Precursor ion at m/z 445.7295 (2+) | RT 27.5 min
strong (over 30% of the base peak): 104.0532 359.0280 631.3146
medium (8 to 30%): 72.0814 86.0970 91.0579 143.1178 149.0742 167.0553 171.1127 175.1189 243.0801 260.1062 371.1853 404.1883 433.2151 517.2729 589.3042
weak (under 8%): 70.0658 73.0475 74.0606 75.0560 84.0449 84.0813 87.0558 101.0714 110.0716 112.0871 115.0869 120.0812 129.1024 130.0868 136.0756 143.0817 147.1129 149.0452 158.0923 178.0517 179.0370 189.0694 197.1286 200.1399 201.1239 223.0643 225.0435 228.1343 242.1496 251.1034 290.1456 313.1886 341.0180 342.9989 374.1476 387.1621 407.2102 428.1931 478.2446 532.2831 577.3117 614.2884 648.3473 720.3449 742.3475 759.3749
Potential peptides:
1. GIMGVGSNR [secure, 99%]
Precursor mass error: +0.5 ppm
Explained intensity: 44%
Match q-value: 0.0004
Annotation:
m/z 72.0814: imm. V
m/z 86.0970: imm. L/I
m/z 87.0558: imm. N
m/z 104.0532: imm. M
m/z 112.0871: imm. R-NH3
m/z 143.1178: a2
m/z 158.0923: y1-NH3
m/z 171.1127: b2
m/z 175.1189: y1
m/z 189.0694: internal-MG
m/z 433.2151: y4
m/z 532.2831: y5
m/z 589.3042: y6
m/z 720.3449: y7

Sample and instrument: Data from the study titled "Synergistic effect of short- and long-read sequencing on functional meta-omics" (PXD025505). The study compares short-read, long-read and hybrid metagenomic assemblies for gene and protein prediction. For one human fecal sample from a healthy volunteer, metatranscriptomic and metaproteomic data were used to check the metagenome-based protein predictions. The single metaproteomic run is searched against the predicted protein databases. Proteins co-extracted from frozen feces (Qiagen AllPrep, APP buffer precipitation); 1 µg run into one SDS gel band, in-gel reduction, alkylation and trypsin digestion; nanoLC-MS/MS with a 120 min gradient on a Q Exactive HF, data-dependent top-10. Proteins were digested with trypsin. MS used: Q Exactive HF.